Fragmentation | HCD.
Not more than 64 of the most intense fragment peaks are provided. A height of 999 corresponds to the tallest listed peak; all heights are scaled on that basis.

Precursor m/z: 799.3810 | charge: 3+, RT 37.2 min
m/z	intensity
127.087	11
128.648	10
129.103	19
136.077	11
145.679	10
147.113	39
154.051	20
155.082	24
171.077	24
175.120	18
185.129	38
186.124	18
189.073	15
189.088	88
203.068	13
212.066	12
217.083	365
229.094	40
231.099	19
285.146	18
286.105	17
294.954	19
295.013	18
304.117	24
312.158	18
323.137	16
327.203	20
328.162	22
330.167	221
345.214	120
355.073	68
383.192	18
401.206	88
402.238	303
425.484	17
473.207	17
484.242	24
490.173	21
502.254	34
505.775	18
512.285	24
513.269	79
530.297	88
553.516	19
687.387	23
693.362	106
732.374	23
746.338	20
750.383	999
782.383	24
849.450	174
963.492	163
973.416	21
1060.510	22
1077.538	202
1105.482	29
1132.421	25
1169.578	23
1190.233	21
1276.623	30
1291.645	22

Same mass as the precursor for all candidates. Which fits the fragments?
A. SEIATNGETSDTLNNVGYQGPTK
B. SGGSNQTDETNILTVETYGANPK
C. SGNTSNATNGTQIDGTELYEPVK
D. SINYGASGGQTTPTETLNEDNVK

Final answer: A, SEIATNGETSDTLNNVGYQGPTK. Matched ions (b and y): 14 for A, 2 for B, 1 for C and 1 for D.

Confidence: 0.99
Annotated peaks:
  127.087 int(GP-CO)
  129.103 y1-H2O
  136.077 imm Y
  147.113 y1
  155.082 int(GP)
  185.129 int(IA)
  189.088 a2
  203.068 int(SD)
  217.083 b2
  229.094 int(NN)
  231.099 int(ET)
  286.105 int(TSD-H2O)
  304.117 int(TSD)
  312.158 b3-H2O
  327.203 y3-H2O
  328.162 int(NNV)
  330.167 b3
  345.214 y3
  383.192 b4-H2O
  401.206 b4
  402.238 y4
  484.242 b5-H2O
  502.254 b5
  512.285 y5-H2O
  513.269 y5-NH3
  530.297 y5
  693.362 y6
  732.374 y7-H2O
  750.383 y7
  849.450 y8
  963.492 y9
  973.416 b10-NH3
  1060.510 y10-NH3
  1077.538 y10
  1105.482 b11